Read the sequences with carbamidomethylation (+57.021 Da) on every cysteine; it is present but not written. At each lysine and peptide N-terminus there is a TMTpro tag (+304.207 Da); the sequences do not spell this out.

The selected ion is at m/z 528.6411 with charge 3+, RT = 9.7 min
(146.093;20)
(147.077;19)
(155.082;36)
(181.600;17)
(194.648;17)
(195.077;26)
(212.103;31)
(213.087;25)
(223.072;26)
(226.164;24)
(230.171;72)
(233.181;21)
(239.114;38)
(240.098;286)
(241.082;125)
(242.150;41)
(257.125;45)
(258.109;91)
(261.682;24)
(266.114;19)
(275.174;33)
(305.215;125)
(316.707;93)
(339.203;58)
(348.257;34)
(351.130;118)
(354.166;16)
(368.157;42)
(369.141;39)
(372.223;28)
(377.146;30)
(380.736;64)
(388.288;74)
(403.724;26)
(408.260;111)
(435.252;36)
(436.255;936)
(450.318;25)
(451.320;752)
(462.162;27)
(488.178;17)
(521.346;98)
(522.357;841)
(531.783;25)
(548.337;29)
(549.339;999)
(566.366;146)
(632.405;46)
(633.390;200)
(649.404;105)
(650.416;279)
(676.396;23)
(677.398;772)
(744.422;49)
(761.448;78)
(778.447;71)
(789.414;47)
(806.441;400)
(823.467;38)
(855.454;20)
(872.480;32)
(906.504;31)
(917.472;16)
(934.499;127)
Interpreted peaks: 451.320 [y1 +K], 226.164 [y1 2+], 522.357 [y2 +A], 261.682 [y2 2+], 650.416 [y3 +Q], 436.255 [b1 +M], 549.339 [b2 +L], 677.398 [b3 +Q], 806.441 [b4 +E], 934.499 [b5 +Q], 632.405 [y3-H2O], 633.390 [y3-NH3], 761.448 [y4-NH3], 789.414 [b4-NH3], 917.472 [b5-NH3], 408.260 [a1], 521.346 [a2], 649.404 [a3], 778.447 [a4], 906.504 [a5], 240.098 [internal-QE-H2O], 242.150 [internal-LQ], 257.125 [internal-QQ], 258.109 [internal-QE], 305.215 [cleaved tag]
Putative IDs: {"MLQEQQAK": "high"}
Mods: only the fixed ones
Elemental formula: C56[13C]14H120N14[15N]4O20S
Calculated monoisotopic mass: 1582.8998 Da
Error: +1.0 ppm
Share of listed intensity explained: 80%
Organism: Mus musculus

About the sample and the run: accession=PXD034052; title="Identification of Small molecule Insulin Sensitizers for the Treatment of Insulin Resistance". Sample organism: Mus musculus. Sample conditions: multiplex: pooled TMTpro-16plex channels of mixed experimental conditions. The peptides result from digestion with trypsin. Spectra from Orbitrap Eclipse, fragmentation method HCD.